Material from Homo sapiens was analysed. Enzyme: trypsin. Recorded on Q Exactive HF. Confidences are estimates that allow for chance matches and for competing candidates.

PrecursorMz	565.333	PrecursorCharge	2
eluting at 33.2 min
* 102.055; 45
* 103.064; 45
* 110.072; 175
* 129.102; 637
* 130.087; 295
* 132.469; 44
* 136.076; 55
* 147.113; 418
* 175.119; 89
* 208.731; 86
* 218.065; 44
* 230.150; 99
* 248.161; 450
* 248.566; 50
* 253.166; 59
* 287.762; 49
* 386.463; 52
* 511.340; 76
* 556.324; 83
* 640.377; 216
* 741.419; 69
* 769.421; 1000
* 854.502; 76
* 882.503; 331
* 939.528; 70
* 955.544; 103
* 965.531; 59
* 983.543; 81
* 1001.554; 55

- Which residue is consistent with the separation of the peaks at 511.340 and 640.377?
  Taking the difference yields 129.037, in agreement with glutamate (E), residue mass 129.043.

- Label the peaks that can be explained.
  y1 147.113
y2 248.161
b4 511.340
b5 640.377
b6 769.421
b7 882.503
b8 983.543
y1-H2O 129.102
y1-NH3 130.087
y2-H2O 230.150
b2-NH3 253.166
b8-H2O 965.531
precursor-H2O++ 556.324
Imm-E 102.055

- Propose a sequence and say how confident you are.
  LRLQEEITK
Certainty: very high

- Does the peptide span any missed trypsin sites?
  1: after R2.